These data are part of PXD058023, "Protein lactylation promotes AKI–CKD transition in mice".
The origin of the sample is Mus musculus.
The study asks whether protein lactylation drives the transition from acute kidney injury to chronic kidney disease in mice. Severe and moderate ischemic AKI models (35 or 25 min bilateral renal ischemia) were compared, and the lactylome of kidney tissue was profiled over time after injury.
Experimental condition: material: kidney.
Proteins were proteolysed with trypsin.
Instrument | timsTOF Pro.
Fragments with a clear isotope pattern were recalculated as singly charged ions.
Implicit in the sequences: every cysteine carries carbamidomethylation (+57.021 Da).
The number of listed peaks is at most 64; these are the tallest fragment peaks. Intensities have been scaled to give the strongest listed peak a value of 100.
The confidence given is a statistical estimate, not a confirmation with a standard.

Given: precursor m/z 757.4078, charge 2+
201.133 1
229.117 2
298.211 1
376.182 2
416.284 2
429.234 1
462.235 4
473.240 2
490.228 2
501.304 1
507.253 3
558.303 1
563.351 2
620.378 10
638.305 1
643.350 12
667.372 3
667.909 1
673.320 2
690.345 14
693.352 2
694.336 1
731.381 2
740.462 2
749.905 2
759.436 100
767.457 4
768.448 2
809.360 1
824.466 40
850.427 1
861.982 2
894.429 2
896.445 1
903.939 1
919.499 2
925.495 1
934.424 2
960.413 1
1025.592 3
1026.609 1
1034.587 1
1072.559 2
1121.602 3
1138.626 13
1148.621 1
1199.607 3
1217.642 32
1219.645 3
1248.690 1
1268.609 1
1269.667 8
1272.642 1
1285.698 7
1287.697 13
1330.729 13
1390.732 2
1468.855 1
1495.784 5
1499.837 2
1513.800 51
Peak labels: p = 1513.800, y8 = 824.466, b5 = 690.345, y10 = 1138.626, y11^2 = 643.350, y6 = 620.378, y11 = 1285.698, y7 = 767.457, a4 = 462.235, y10-17 = 1121.602, y4 = 416.284, y5 = 563.351, b7 = 894.429, b3 = 376.182, b8-17 = 934.424, b2 = 229.117, b5-17 = 673.320, b4 = 490.228, b11 = 1268.609
Matches:
1) DIFNK[+72.0211]GFGFGLVK - more likely than not
Measured neutral mass: 1512.801 Da